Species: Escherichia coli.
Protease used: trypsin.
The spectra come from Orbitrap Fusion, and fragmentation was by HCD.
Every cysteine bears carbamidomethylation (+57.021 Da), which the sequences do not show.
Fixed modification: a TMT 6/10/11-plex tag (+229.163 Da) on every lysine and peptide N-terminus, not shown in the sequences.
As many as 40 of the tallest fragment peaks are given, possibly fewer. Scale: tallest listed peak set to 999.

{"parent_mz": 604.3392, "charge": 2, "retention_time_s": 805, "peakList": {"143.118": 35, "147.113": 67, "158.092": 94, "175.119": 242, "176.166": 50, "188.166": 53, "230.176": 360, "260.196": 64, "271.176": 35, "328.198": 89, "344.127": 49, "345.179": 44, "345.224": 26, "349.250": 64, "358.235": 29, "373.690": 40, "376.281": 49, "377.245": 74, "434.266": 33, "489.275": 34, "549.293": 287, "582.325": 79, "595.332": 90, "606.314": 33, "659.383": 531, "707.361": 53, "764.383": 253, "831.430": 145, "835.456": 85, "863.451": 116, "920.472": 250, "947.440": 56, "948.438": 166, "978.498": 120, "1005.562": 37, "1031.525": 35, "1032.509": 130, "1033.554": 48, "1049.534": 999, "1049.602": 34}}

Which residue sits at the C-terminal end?
R, arginine.

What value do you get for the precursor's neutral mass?
Taking the proton mass 1.00728 off the m/z and then multiplying by 2 gives 1206.664 Da.

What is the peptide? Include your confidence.
FGDGTGVGLR
Certainty: 99%

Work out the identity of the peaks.
158.09,y1-17
175.12,y1
271.18,y2-17
328.20,y3-17
345.22,y3
349.25,a1
377.25,b1
434.27,b2
549.29,b3
595.33,p-18^2
606.31,b4
659.38,y7
707.36,b5
764.38,b6
831.43,y9
835.46,a7
863.45,b7
920.47,b8
1005.56,a9
1033.55,b9

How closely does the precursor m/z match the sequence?
m/z (calc) = 604.3353; error = +6.5 ppm.